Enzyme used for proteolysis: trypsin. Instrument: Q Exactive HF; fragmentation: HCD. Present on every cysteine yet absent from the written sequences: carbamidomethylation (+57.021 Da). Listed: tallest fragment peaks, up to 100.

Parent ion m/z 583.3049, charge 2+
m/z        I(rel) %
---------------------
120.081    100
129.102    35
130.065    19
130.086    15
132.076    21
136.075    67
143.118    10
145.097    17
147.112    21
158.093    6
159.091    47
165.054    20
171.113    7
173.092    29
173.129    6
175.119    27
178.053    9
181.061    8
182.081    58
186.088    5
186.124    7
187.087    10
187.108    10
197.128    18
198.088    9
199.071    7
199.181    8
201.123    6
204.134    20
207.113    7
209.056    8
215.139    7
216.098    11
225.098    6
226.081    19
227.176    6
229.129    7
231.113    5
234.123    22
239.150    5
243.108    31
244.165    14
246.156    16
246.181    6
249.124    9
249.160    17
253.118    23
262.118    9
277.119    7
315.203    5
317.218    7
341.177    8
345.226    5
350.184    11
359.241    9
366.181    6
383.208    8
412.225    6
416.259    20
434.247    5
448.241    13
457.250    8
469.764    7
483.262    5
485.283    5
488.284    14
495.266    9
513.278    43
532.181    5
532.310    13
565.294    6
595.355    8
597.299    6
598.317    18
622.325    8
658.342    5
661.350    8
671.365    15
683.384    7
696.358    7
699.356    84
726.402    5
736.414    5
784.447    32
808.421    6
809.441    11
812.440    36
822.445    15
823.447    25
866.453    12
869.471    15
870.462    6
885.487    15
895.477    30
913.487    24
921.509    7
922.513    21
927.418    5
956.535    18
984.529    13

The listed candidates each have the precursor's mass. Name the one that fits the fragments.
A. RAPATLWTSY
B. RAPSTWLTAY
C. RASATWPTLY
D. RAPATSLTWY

It is B, RAPSTWLTAY. The number of matched b and y ions is 2 for A, 10 for B, 2 for C and 2 for D.

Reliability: almost certain
Matched peaks: 136.075 is immonium Y, 159.091 is immonium W, 182.081 is y1, 253.118 is y2, 341.177 is b6-18^2, 350.184 is b6^2, 412.225 is b4, 448.241 is b8-18^2, 457.250 is b8^2, 485.283 is a5, 495.266 is b5-18, 513.278 is b5, 671.365 is a6, 699.356 is b6, 784.447 is a7, 812.440 is b7, 895.477 is b8-18, 913.487 is b8, 956.535 is a9, 984.529 is b9